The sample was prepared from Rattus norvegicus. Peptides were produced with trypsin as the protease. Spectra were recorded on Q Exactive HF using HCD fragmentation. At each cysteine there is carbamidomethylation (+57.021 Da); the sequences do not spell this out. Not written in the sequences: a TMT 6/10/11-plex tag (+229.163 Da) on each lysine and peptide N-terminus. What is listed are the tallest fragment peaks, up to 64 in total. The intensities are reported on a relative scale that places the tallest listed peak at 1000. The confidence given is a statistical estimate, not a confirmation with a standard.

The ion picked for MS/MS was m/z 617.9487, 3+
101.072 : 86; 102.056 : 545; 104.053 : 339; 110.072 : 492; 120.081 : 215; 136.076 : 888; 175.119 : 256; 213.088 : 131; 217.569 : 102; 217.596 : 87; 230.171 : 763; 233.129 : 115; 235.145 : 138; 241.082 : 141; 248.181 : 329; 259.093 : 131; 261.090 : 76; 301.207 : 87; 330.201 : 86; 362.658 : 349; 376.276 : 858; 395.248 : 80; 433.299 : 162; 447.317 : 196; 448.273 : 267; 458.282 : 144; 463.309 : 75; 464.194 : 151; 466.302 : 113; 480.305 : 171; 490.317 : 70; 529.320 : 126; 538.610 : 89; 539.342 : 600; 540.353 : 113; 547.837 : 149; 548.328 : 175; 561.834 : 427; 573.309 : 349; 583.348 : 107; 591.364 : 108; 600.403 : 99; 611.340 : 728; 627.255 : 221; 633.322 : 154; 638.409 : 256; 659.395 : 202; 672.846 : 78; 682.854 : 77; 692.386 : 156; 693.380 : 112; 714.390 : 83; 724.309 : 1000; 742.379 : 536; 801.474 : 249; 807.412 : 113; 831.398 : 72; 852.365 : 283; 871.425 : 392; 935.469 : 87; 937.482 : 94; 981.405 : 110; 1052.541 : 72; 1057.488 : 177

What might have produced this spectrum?
AFYMEEGAPYCER [confident, 99%]

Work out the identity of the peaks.
724.309 y5, 136.076 immonium Y, 230.171 cleaved tag, 611.340 b3, 102.056 immonium E, 742.379 b4, 871.425 b5, 362.658 y5 2+, 104.053 immonium M, 852.365 y7, 448.273 b2, 175.119 y1, 627.255 y4, 120.081 immonium F, 1057.488 b7, 464.194 y3, 241.082 internal EE-H2O, 259.093 internal EE, 981.405 y8, 583.348 a3, 301.207 b1, 714.390 a4, 261.090 internal ME

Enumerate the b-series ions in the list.
b1, b2, b3, b4, b5 and b7.